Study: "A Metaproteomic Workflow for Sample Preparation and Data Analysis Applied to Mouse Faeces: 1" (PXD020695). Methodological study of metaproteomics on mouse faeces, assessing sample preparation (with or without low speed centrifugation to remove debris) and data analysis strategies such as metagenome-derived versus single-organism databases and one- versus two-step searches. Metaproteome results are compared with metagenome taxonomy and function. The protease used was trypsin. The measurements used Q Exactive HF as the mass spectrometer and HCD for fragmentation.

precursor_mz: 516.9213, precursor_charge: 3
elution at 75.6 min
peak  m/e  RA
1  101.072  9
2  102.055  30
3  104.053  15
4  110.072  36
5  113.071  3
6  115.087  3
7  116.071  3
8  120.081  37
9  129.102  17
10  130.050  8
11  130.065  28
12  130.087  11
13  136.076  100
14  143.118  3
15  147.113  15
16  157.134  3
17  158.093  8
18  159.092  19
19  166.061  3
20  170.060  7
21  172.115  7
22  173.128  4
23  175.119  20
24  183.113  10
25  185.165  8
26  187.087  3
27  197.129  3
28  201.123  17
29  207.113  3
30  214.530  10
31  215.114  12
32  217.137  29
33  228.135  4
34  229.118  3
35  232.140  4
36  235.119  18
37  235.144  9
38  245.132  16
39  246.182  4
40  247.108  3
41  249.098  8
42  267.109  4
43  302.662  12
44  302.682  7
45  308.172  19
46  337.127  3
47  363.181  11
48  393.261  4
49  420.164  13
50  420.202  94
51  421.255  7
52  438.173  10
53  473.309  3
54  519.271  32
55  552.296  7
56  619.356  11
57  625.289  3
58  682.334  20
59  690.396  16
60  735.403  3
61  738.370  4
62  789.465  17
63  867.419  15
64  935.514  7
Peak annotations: {"175.119": "y1 +R", "232.140": "y2 +G", "363.181": "y3 +M", "420.202": "y4 +G", "519.271": "y5 +V", "682.334": "y6 +Y", "308.172": "b3 +LGH", "421.255": "b4 +I", "552.296": "b5 +M", "738.370": "b6 +W", "867.419": "b7 +E", "158.093": "y1-NH3", "215.114": "y2-NH3", "143.118": "a2", "393.261": "a4", "217.137": "internal IM-CO", "245.132": "internal IM", "102.055": "E immonium", "104.053": "M immonium", "110.072": "H immonium", "136.076": "Y immonium", "159.092": "W immonium"}
Call: LGHIMWEYVGMGR
Chance of being right: 99%
Elemental formula: C70H105N19O17S2
Theoretical neutral mass: 1547.7377 Da
Mass error: +2.8 ppm
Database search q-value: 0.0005
Neutral mass: 1547.742 Da